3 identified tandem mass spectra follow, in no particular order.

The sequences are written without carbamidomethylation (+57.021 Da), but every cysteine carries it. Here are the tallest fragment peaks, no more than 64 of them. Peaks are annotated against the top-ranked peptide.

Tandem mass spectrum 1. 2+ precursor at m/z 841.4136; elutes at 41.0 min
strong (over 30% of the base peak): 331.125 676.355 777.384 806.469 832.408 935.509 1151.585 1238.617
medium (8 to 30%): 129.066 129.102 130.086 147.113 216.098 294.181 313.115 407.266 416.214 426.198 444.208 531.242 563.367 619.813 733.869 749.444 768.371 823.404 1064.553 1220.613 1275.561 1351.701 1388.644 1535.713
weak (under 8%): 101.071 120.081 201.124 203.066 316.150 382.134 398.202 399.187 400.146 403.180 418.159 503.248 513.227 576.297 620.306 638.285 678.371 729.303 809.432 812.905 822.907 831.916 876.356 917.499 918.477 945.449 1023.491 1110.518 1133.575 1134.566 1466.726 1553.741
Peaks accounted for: y1+ 147.11, y2+ 294.18, y3+ 407.27, y4+ 563.37, y5+ 749.44, y6+ 806.47, y7+ 935.51, y8+ 1064.55, y9+ 1151.59, y9++ 576.30, y10+ 1238.62, y10++ 619.81, y11+ 1351.70, y11++ 676.36, y12+ 1466.73, y12++ 733.87, y13++ 777.38, y14++ 812.91, b2+ 129.07, b3+ 216.10, b4+ 331.13, b5+ 444.21, b6+ 531.24, b9+ 876.36, b12+ 1275.56, b12++ 638.29, b13+ 1388.64, b14+ 1535.71, y1-H2O+ 129.10, y1-NH3+ 130.09, y7-H2O+ 917.50, y7-NH3+ 918.48, y9-H2O+ 1133.58, y9-NH3+ 1134.57, y10-H2O+ 1220.61, b4-H2O+ 313.12, b5-H2O+ 426.20, b6-H2O+ 513.23, b8-H2O+ 729.30, a2+ 101.07, a5+ 416.21, a6+ 503.25, p-H2O++ 832.41, internal-LS 201.12, internal-SD 203.07, internal-SDL 316.15, internal-SDLS 403.18, immonium F 120.08
Suggested sequence: GASDLSSEEGWRLFK (prob. 0.99)
Theoretical neutral mass: 1680.8107 Da

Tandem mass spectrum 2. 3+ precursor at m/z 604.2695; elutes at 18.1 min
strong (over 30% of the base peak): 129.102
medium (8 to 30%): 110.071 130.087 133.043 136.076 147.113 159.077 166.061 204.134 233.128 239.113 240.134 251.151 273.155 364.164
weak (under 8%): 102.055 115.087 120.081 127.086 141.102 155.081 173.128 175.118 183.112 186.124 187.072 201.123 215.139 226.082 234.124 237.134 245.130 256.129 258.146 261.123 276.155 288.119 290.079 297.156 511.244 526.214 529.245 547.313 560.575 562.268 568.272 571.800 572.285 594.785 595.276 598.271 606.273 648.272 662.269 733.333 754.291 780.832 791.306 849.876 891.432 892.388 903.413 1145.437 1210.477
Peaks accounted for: y1+ 147.11, y2+ 204.13, y3+ 364.16, y6+ 754.29, y9+ 1145.44, y13++ 780.83, b2+ 251.15, y1-H2O+ 129.10, y1-NH3+ 130.09, y2-H2O+ 186.12, p-H2O+++ 598.27, internal-TGE 288.12, immonium E 102.06, immonium H 110.07, immonium C(cam) 133.04, immonium Y 136.08
Suggested sequence: LHTGEKPYMCTECGK (prob. 0.90)
Theoretical neutral mass: 1809.7848 Da

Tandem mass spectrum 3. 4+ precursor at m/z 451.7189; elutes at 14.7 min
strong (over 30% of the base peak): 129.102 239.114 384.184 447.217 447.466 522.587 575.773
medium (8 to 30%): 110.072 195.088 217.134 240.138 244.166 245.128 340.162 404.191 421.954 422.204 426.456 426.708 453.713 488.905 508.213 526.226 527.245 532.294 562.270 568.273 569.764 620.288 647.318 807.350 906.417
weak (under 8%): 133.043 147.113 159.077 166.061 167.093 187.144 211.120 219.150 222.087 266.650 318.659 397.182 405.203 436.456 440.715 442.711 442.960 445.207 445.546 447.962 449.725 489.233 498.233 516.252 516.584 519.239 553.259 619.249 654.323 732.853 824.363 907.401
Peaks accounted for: y1+ 147.11, y2+ 244.17, y4+ 532.29, y4++ 266.65, y5+ 647.32, y6+ 807.35, y7+ 906.42, y7++ 453.71, y8++ 527.25, y9++ 575.77, y9+++ 384.18, y12++ 732.85, y12+++ 488.91, y13+++ 522.59, y14+++ 568.27, y14++++ 426.46, b2+ 239.11, b3+ 340.16, b4+ 397.18, b5+ 526.23, b6+ 654.32, b8++ 449.73, b14+++ 553.26, y1-H2O+ 129.10, b5-H2O+ 508.21, b6-H2O++ 318.66, b8-H2O++ 440.72, a2+ 211.12, a5+ 498.23, p-H2O++++ 447.22, p-NH3++++ 447.47, internal-TG 159.08, internal-PF-CO 217.13, internal-PF 245.13, immonium H 110.07, immonium C(cam) 133.04, y14++++ isotope 426.71
Suggested sequence: THTGEKPFVCDKCPK (prob. 0.99)
Theoretical neutral mass: 1802.8444 Da

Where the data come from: Conditions of this sample: run type: standard. Fragment ions were generated by HCD. The sample consists of synthetic peptides.